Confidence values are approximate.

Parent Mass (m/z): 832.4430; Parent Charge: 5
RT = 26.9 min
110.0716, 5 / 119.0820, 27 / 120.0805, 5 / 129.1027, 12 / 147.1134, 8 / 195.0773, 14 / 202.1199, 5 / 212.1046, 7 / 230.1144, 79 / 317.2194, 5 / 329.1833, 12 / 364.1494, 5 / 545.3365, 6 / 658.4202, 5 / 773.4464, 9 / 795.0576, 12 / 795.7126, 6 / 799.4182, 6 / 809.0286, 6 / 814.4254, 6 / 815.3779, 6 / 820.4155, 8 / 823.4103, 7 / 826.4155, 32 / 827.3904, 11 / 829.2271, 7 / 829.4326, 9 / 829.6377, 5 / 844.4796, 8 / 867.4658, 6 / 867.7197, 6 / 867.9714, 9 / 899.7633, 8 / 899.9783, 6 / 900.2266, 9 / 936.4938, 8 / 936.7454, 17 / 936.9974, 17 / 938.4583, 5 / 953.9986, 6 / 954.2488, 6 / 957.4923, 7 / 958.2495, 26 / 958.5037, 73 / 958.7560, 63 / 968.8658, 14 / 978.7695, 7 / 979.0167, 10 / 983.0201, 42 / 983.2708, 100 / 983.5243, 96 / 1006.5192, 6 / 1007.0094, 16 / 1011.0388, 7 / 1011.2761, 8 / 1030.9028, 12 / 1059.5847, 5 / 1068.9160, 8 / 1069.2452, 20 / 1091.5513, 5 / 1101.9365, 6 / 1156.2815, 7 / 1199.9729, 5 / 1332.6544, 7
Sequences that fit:
  TQVSFEYVDGKPVRINNVVVSTQHKDSASQADIIDAVK, 90%
Formula: C181H293N51O61 | Calculated mass: 4157.1393 Da | Source protein: S-adenosylmethionine synthase (metK, Q729A3) | Protein positions: 171-208 | Species: Nitratidesulfovibrio vulgaris | Neutral mass: 4157.179 Da | Stretches of unproven order: T1-Q2, S4-E6, D9-K11, V13-V19, S21-Q23, H24-K25, D26-A28, S29-Q30, I34-D35, A36-V37
Explained peaks: {"Imm-H": 110.0716, "Imm-F": 120.0805, "y1-18": 129.1027, "y1": 147.1134, "a2": 202.1199, "b2-18": 212.1046, "b2": 230.1144, "y3": 317.2194, "b3": 329.1833, "internal-SFE": 364.1494, "y5": 545.3365, "y6": 658.4202, "y7": 773.4464, "y15^2": 799.4182, "y8": 844.4796, "y26^3": 936.4938, "y18^2": 957.4923, "y27^3": 968.8658, "y19^2": 1007.0094, "y10": 1059.5847, "y30^3": 1068.9160, "y30^3 M+1": 1069.2452, "y31^3": 1101.9365, "y32^3": 1156.2815, "y13": 1332.6544}

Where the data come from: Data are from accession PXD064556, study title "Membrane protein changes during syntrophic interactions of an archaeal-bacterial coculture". Species in the dataset: Nitratidesulfovibrio vulgaris str. Hildenborough and Methanococcus maripaludis S2. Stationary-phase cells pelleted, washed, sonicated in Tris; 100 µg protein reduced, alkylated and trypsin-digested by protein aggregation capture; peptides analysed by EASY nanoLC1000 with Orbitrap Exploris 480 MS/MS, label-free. Conditions of this sample: material: whole cells; medium: CCMA medium, anaerobic, 37 °C; time: stationary phase. The enzyme used for digestion was trypsin. Precursors were fragmented using HCD; instrument: Orbitrap Exploris 480.